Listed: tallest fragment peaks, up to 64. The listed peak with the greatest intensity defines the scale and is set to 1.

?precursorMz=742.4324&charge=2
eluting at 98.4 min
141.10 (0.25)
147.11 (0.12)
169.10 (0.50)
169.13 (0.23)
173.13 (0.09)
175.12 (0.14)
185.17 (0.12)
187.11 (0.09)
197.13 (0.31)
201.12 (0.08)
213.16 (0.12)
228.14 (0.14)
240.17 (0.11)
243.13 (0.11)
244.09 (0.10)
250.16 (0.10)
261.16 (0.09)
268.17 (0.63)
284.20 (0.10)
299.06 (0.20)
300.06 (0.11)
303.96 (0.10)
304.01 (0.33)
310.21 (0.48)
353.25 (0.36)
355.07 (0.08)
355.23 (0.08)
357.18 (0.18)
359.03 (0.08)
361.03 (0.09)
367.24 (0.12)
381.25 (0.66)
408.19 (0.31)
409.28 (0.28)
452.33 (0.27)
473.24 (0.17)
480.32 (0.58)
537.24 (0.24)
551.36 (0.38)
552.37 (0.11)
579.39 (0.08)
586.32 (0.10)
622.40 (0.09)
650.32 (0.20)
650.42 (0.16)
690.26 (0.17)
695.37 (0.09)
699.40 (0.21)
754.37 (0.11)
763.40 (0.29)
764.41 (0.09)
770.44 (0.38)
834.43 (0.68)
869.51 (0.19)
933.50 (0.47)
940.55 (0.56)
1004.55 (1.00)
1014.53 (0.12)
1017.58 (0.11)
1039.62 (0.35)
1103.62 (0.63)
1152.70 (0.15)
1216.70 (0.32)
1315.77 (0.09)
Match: APVLVAVALIEGGM(+15.99)K
Confidence: 0.99
Monoisotopic mass: 1482.8480 Da
Protein match: Protein tyrosine phosphatase 4A3b (ptp4a3b, E7FA22)
Protein positions: 111-125
Measured neutral mass: 1482.850 Da
Residues the ladder does not order: A1-P2, G12-M14
Annotated peaks:
- 141.10: a(2)
- 147.11: y(1)
- 169.10: b(2)
- 169.13: internal PV-CO
- 185.17: internal VL-CO
- 197.13: internal PV
- 213.16: internal VL
- 240.17: a(3)
- 243.13: internal IE
- 244.09: internal EGG
- 250.16: b(3)-H2O
- 268.17: b(3)
- 284.20: internal LVA
- 310.21: internal PVL
- 353.25: a(4)
- 355.23: internal AVAL
- 357.18: internal IEGG
- 381.25: b(4)
- 408.19: y(4)
- 409.28: internal PVLV
- 473.24: y(5)-CH4SO
- 480.32: b(5)
- 537.24: y(5)
- 551.36: b(6)
- 579.39: internal PVLVAV
- 586.32: y(6)-CH4SO
- 650.32: y(6)
- 650.42: b(7)
- 699.40: y(7)-CH4SO
- 763.40: y(7)
- 770.44: y(8)-CH4SO
- 834.43: y(8)
- 869.51: y(9)-CH4SO
- 933.50: y(9)
- 940.55: y(10)-CH4SO
- 1004.55: y(10)
- 1039.62: y(11)-CH4SO
- 1103.62: y(11)
- 1152.70: y(12)-CH4SO
- 1216.70: y(12)
- 1315.77: y(13)

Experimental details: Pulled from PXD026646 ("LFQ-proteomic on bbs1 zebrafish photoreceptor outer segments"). The sample under study is from Danio rerio. Sample conditions: material: photoreceptor outer segments (retina); genotype: bbs1 knockout; time: adult, 5 months; extract: sucrose gradient enriched outer segments. Proteins were digested with trypsin. Measured on Q Exactive HF (HCD).